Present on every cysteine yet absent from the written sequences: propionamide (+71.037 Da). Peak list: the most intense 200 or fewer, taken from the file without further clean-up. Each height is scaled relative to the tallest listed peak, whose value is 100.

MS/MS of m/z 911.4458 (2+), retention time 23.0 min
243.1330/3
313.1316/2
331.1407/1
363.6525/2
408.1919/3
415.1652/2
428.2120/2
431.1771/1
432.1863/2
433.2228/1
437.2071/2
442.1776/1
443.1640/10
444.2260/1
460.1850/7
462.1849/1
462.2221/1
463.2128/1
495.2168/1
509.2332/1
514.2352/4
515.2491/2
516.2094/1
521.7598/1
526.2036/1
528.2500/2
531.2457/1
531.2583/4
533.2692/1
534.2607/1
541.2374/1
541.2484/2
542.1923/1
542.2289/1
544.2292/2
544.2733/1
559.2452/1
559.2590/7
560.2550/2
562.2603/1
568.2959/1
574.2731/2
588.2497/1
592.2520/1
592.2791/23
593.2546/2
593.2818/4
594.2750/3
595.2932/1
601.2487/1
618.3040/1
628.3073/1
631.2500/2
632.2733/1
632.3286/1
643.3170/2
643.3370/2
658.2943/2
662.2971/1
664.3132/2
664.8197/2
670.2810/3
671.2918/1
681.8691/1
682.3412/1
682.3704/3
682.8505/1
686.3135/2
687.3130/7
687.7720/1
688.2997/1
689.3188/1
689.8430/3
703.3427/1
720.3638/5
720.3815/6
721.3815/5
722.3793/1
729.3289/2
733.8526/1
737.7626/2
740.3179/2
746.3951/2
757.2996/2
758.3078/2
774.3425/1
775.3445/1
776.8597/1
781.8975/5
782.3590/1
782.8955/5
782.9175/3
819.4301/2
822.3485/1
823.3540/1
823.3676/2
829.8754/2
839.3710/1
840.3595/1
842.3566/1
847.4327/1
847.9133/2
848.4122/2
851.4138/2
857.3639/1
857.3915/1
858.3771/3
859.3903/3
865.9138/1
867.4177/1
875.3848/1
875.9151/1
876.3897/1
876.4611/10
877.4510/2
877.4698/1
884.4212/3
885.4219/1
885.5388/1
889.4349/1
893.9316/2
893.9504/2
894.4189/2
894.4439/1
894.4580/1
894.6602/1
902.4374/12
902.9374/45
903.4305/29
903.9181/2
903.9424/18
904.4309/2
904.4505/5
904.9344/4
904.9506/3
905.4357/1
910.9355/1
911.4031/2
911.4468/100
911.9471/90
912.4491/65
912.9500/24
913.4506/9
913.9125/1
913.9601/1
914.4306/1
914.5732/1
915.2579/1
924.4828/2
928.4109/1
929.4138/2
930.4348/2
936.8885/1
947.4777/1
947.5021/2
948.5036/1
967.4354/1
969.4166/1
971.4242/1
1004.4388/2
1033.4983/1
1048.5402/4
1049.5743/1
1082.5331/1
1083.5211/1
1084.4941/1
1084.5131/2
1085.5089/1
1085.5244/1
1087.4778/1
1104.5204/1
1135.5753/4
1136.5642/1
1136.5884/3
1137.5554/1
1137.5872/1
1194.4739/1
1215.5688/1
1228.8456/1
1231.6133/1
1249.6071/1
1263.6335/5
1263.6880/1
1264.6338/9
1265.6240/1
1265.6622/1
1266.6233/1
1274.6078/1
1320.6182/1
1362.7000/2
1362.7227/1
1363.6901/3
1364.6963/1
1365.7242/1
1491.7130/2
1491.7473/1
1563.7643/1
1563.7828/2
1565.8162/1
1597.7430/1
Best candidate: QMAEVQSTAGVKPSCSK (confidence 99%)
Modifications: only the fixed ones | Theoretical neutral mass: 1820.8761 Da | Precursor error: +0.5 ppm | Matched intensity: 62% | Backbone bonds with an ion: 13 of 16 | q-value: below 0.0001 | Protein: Neurexin-1 (NRXN1, Q9ULB1) | Residues: 658-674 | Taxon: Homo sapiens | Precursor neutral mass: 1820.877 Da | Order not fixed by the main ion series: Q1-M2, C15-K17
Identified fragments:
* 313.1316 = b(3)-H2O
* 331.1407 = b(3)
* 408.1919 = y(3)
* 428.2120 = internal-AEVQ
* 442.1776 = b(4)-H2O
* 443.1640 = b(4)-NH3
* 460.1850 = b(4)
* 495.2168 = y(4)
* 531.2583 = a(5)
* 541.2484 = b(5)-H2O
* 542.2289 = b(5)-NH3
* 559.2590 = b(5)
* 568.2959 = y(11)^2+
* 574.2731 = y(5)-H2O
* 592.2791 = y(5)
* 593.2818 = y(5) isotope
* 632.3286 = y(12)^2+
* 670.2810 = b(6)-NH3
* 687.3130 = b(6)
* 703.3427 = y(6)-NH3
* 720.3638 = y(6)
* 774.3425 = b(7)
* 781.8975 = y(15)^2+
* 819.4301 = y(7)
* 829.8754 = b(16)-NH3^2+
* 857.3915 = b(8)-H2O
* 858.3771 = b(8)-NH3
* 875.3848 = b(8)
* 876.3897 = b(8) isotope
* 876.4611 = y(8)
* 877.4698 = y(8) isotope
* 902.4374 = parent-H2O^2+
* 902.9374 = parent-NH3^2+
* 911.4468 = parent^2+
* 911.9471 = parent^2+ isotope
* 912.4491 = parent^2+ 2nd isotope
* 912.9500 = parent^2+ 3rd isotope
* 928.4109 = b(9)-H2O
* 929.4138 = b(9)-NH3
* 947.5021 = y(9)
* 948.5036 = y(9) isotope
* 1048.5402 = y(10)
* 1084.5131 = b(11)-H2O
* 1085.5089 = b(11)-H2O isotope
* 1085.5244 = b(11)-H2O isotope
* 1135.5753 = y(11)
* 1136.5884 = y(11) isotope
* 1137.5872 = y(11) 2nd isotope
* 1263.6335 = y(12)
* 1362.7000 = y(13)
* 1491.7473 = y(14)

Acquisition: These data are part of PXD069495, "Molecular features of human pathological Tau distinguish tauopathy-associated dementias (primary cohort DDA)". Source organism: Homo sapiens. Experimental condition: material: cerebral cortex; clinical group: chronic traumatic encephalopathy; extract: sarkosyl-insoluble fraction. The proteins were cleaved with trypsin. The mass spectrometer used for acquisition was timsTOF Pro.